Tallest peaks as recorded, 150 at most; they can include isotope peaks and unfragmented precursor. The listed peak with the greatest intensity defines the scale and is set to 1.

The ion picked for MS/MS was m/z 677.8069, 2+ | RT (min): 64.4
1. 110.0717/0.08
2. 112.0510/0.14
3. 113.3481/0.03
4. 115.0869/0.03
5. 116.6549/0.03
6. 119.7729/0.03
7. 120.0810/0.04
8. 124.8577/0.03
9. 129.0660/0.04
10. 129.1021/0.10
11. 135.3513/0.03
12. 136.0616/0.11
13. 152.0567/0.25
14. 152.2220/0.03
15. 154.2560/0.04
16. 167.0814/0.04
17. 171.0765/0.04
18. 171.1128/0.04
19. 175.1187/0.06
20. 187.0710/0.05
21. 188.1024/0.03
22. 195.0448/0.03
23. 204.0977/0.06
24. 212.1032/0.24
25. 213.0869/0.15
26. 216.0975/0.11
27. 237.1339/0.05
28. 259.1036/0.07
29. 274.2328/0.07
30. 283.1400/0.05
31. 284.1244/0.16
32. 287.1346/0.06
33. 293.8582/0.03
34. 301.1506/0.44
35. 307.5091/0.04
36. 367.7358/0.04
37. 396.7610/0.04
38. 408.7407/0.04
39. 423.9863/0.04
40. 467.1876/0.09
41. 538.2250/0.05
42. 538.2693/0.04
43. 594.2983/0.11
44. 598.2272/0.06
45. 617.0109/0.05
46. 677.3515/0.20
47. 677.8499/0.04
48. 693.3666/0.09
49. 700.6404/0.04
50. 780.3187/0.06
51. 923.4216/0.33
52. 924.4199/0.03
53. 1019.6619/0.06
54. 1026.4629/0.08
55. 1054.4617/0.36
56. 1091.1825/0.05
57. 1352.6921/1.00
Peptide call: TNAVAHVDDMPNA
Match probability: 99%
Formula: C55H87N17O21S
Calculated mass: 1353.5983 Da
Intensity explained: 37%
Cleavages seen: 7 of 12
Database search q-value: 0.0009
Protein: Hemoglobin subunit alpha (HBA1, P69905)
Precursor neutral mass: 1353.599 Da
Marked peaks: 110.0717 immonium H; 187.0710 y2-NH3; 188.1024 a2; 204.0977 y2; 216.0975 b2; 283.1400 y3-H2O; 284.1244 y3-NH3; 287.1346 b3; 301.1506 y3; 467.1876 int(HVDD); 594.2983 b6; 693.3666 b7; 923.4216 b9; 924.4199 b9 M+1; 1026.4629 a10; 1054.4617 b10

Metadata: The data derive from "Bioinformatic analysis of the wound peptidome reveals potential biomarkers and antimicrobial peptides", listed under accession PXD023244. In terms of species, the sample is from Homo sapiens. Experimental condition: material: wound fluid; method: Q Exactive HF-X, label free, data-dependent acquisition. Data were acquired on peptides that had not been treated with a protease.